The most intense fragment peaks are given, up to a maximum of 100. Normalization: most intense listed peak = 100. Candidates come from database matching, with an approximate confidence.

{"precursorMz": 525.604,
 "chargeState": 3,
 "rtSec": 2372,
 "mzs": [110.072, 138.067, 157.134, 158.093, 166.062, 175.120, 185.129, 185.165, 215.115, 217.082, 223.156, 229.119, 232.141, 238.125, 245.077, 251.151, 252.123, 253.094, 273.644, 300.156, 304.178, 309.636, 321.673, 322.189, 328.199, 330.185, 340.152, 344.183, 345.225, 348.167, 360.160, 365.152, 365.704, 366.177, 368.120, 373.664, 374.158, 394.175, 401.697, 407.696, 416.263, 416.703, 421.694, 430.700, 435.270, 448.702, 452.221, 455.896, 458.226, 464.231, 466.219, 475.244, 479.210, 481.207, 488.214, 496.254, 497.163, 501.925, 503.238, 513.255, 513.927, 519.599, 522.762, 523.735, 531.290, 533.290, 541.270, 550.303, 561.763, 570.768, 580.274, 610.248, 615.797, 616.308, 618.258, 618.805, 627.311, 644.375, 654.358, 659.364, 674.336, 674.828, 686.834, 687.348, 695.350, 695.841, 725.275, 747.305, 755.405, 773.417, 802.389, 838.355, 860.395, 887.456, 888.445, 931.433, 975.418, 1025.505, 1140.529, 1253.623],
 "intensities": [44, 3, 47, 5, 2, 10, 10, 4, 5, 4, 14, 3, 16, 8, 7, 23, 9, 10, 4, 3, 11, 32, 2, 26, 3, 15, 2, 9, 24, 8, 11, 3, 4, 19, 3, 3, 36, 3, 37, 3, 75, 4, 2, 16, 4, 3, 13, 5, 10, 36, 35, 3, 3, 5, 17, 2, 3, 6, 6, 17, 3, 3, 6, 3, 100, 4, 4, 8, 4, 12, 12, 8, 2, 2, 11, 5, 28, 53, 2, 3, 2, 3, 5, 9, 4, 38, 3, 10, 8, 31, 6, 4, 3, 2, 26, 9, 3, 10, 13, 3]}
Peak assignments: y1 (175.120); y2 (232.141); y3 (345.225); y4 (416.263); y5 (531.290); y6 (644.375); y7 (773.417); y8 (888.445); y9 (1025.505); y9^2 (513.255); y10 (1140.529); y10^2 (570.768); y11 (1253.623); y11^2 (627.311); y12^2 (695.841); y12^3 (464.231); y13^3 (501.925); b2 (185.129); b3 (322.189); b4 (435.270); b5 (550.303); b6^2 (344.183); b7 (802.389); b7^2 (401.697); b8 (931.433); b8^2 (466.219); b9^2 (522.762); b10^2 (580.274); b11^2 (615.797); y1-NH3 (158.093); y2-NH3 (215.115); y3-NH3 (328.199); y7-H2O (755.405); y10-H2O^2 (561.763); y12-H2O^2 (686.834); b3-H2O (304.178); a2 (157.134); precursor-H2O^3 (519.599); int(N(+0.98)E-CO) (217.082); int(LH-CO) (223.156); int(LD) (229.119); int(N(+0.98)E) (245.077); int(LH) (251.151); int(DH) (253.094); int(LDA) (300.156); int(HLD) (366.177); int(DHN(+0.98)) (368.120); int(LDHN(+0.98)) (481.207); int(DHN(+0.98)E) (497.163); int(HLDH) (503.238); Imm-H (110.072)
Ranking:
#1 ALHLDHN(+0.98)ELDALGR (near certain, 99%)
Modified residues: deamidation on N7
Elemental formula: C67H107N21O23
Calculated monoisotopic mass: 1573.7849 Da
Matched intensity: 74%
Bonds covered: 13 of 13
Protein: Amphoterin-induced protein 3 (AMIGO3, Q86WK7)
Taxon: Homo sapiens
Neutral mass: 1573.790 Da

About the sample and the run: This one is from Homo sapiens. Proteins were cut into peptides with trypsin. For these spectra the fragmentation method was HCD.